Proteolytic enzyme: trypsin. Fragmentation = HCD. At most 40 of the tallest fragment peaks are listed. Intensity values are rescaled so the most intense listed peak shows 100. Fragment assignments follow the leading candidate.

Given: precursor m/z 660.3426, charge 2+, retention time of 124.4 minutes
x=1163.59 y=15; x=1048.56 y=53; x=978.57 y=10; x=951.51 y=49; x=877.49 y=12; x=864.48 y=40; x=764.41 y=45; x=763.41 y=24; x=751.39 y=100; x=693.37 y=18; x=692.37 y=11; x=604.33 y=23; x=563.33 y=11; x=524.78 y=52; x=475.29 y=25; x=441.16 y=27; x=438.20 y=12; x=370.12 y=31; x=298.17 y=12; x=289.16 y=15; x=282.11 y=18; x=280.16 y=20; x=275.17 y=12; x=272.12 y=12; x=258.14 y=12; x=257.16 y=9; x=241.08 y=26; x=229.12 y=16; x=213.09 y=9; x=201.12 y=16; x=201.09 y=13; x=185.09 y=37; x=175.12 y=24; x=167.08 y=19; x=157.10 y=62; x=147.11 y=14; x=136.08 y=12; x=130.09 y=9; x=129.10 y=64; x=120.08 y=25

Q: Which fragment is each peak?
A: 120.08: F immonium, 129.10: a1, 130.09: y1-NH3, 147.11: y1, 157.10: b1, 167.08: internal PS-H2O, 185.09: internal PS, 201.12: internal SI, 213.09: internal DP, 257.16: y2-H2O, 258.14: y2-NH3, 272.12: b2, 275.17: y2, 280.16: internal PSI-H2O, 298.17: internal PSI, 438.20: b4-H2O, 475.29: y4, 524.78: y9++, 604.33: y5, 751.39: y6, 864.48: y7, 951.51: y8, 1048.56: y9, 1163.59: y10

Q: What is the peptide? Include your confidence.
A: {"[Carbamyl]-LDPSIFESLQK": "high, 99%"}

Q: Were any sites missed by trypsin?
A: Count: 0.